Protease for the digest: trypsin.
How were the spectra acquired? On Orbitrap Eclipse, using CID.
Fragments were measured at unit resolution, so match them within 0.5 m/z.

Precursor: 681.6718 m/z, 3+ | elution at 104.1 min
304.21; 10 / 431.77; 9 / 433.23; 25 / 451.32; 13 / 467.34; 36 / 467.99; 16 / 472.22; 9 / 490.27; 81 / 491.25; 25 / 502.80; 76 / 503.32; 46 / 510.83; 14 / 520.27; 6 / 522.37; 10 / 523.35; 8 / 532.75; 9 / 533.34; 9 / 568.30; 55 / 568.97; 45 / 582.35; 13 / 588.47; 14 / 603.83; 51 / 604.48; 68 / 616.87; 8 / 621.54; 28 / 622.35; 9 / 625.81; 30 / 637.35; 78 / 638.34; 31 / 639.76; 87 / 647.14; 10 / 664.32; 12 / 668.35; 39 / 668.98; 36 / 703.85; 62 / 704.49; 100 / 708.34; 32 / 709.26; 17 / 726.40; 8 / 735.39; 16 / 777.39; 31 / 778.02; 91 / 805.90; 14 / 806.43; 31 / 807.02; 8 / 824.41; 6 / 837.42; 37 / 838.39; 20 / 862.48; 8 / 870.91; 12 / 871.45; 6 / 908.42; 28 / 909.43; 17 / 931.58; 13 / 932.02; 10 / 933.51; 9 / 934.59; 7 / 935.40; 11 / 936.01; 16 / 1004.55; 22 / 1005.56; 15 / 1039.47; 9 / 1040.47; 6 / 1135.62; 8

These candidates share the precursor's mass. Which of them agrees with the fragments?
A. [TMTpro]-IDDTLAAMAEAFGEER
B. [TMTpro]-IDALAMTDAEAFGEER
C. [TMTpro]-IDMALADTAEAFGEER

[TMTpro]-IDDTLAAMAEAFGEER, candidate A.

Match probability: 99%
Annotation:
- 304.21: y2
- 433.23: y3
- 490.27: y4
- 637.35: y5
- 708.34: y6
- 837.42: y7
- 908.42: y8
- 1039.47: y9
- 520.27: y9²⁺
- 533.34: b2
- 862.48: b5
- 933.51: b6
- 1004.55: b7
- 1135.62: b8
- 568.30: b8²⁺
- 603.83: b9²⁺
- 668.35: b10²⁺
- 703.85: b11²⁺
- 777.39: b12²⁺
- 805.90: b13²⁺
- 472.22: y4-H2O
- 582.35: y11-H2O²⁺
- 491.25: y4 iso1
- 638.34: y5 iso1
- 709.26: y6 iso1
- 838.39: y7 iso1
- 909.43: y8 iso1
- 1005.56: b7 iso1
- 1040.47: y9 iso1